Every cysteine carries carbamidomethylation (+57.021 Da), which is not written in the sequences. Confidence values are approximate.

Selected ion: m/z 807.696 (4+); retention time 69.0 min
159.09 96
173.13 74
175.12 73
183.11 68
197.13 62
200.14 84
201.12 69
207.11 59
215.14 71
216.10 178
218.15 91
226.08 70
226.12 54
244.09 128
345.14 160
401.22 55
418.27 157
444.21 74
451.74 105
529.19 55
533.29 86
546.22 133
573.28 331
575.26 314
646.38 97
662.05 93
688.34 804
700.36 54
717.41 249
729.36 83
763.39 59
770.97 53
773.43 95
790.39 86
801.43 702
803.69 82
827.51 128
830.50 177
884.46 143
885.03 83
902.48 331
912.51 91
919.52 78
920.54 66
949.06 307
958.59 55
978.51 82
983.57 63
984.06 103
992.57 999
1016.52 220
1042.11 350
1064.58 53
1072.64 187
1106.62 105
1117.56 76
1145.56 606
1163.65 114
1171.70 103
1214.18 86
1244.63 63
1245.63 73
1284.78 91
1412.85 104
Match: ARMTDIITNEVSGADLKQLVNKLALDSIAK, 99%
Elemental formula: C139H243N39O46S
Backbone bonds with an ion: 23 of 29
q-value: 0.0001
Taxon: Drosophila melanogaster
Observed mass: 3226.755 Da
Residues the ladder does not order: A1-D5, S27-I28, A29-K30
Identified fragments: 992.57 y19^2, 688.34 b6, 801.43 b7, 1145.56 b10, 1042.11 y20^2, 902.48 b8, 573.28 b10^2, 575.26 b5, 949.06 y18^2, 717.41 y7, 1016.52 b9, 1072.64 y10, 216.10 int TN, 830.50 y8, 345.14 int TNE, 418.27 y4, 884.46 b8-18, 827.51 y15^2, 244.09 int NE, 1163.65 y22^2, 1106.62 y21^2, 451.74 b8^2, 1412.85 y13, 984.06 y19-17^2, 1171.70 y11, 646.38 y6, 773.43 a7, 662.05 y19^3, 1284.78 y12, 218.15 y2, 533.29 y5, 1214.18 y23^2, 200.14 y2-18, 885.03 y16^2, 444.21 int TNEV, 1245.63 b11+i, 215.14 int IT, 226.08 int NE-18, 201.12 y2-17, 920.54 y17^2, 1244.63 b11, 983.57 y19-18^2, 197.13 int IT-18, 958.59 y9, 401.22 b7^2, 770.97 y14^2

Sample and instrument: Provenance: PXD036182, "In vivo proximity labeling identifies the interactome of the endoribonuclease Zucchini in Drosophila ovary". The biological source of the sample is Drosophila melanogaster. The sample: material: ovary; genotype: transgenic Zucchini-TurboID; treatment: bait: Zucchini-TurboID; extract: streptavidin-enriched biotinylated peptides. Protease for the digest: trypsin. Spectra from Orbitrap Eclipse, fragmentation method HCD.